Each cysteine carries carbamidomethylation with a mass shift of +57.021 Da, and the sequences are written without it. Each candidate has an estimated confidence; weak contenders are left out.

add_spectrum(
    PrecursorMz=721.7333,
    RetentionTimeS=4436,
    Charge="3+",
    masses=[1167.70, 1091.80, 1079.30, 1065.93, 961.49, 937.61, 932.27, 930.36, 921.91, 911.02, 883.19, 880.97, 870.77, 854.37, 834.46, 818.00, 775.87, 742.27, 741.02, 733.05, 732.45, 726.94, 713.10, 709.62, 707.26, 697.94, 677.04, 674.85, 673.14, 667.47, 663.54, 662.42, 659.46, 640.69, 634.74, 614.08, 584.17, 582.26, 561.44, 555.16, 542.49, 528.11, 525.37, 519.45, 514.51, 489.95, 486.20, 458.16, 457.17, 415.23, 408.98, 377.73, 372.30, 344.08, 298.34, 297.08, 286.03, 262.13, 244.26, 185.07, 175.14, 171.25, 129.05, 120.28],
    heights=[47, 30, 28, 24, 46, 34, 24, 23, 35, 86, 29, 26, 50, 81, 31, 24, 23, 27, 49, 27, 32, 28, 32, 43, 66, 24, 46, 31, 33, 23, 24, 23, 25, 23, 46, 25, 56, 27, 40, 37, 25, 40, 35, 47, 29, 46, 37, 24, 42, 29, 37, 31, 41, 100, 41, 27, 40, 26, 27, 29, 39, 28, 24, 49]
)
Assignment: SGAQLLLSNITEVGQHGALVR
Estimated confidence: probable
Other contenders: none in contention
Formula: C93H159N29O30
Precursor error: -1.2 ppm
Share of listed intensity explained: 22%
Cleavages seen: 7 of 20
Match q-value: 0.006
Neutral mass: 2162.178 Da
Explained peaks: 175.14 y1, 344.08 b4, 457.17 b5, 584.17 y11^2+, 614.08 b12^2+, 640.69 y12^2+, 741.02 y14^2+, 854.37 y16^2+, 911.02 y17^2+

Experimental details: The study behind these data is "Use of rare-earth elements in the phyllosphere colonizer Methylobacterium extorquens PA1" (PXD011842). Species of origin: Methylorubrum extorquens PA1. For digestion, trypsin was used. Setup: Orbitrap Fusion, HCD. Fragment tolerance: 0.5 m/z.